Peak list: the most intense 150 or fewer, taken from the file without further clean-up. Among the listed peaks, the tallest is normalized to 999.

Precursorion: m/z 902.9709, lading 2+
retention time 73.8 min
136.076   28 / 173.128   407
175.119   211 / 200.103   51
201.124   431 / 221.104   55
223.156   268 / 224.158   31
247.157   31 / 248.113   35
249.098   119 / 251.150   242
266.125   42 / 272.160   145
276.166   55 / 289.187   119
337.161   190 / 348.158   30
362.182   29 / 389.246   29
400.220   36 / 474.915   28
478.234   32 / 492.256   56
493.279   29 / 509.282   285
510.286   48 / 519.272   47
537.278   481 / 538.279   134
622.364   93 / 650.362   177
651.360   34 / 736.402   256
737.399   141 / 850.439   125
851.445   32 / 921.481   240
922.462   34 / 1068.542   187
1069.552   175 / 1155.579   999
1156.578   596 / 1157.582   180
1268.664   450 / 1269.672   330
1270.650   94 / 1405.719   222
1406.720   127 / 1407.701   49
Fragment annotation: 175.119 is y1 +R, 276.166 is y2 +T, 389.246 is y3 +L, 736.402 is y6 +PSY, 850.439 is y7 +N, 921.481 is y8 +A, 1068.542 is y9 +F, 1155.579 is y10 +S, 1268.664 is y11 +I, 1405.719 is y12 +H, 201.124 is b2 +SI, 272.160 is b3 +A, 400.220 is b4 +Q, 537.278 is b5 +H, 650.362 is b6 +I, 519.272 is b5-18, 173.128 is a2, 509.282 is a5, 622.364 is a6, 200.103 is internal-AQ, 223.156 is internal-HI-28, 251.150 is internal-HI, 266.125 is internal-QH, 337.161 is internal-AQH, 136.076 is imm. Y, 224.158 is internal-HI-28 iso1, 510.286 is a5 iso1, 538.279 is b5 iso1, 651.360 is b6 iso1, 737.399 is y6 iso1, 851.445 is y7 iso1, 1069.552 is y9 iso1, 1156.578 is y10 iso1, 1157.582 is y10 iso2, 1269.672 is y11 iso1, 1406.720 is y12 iso1
Assignment: SIAQHISFANPSYLTR
Confidence: uncertain, 50%
Next best: SLAQHISFANPSYLTR (uncertain, 50%)
Observed mass: 1803.927 Da

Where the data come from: The analysed material came from Microbacterium sp. LEw-1055. Conditions of this sample: strain: Viu22. Digested with trypsin. Run on Q Exactive HF.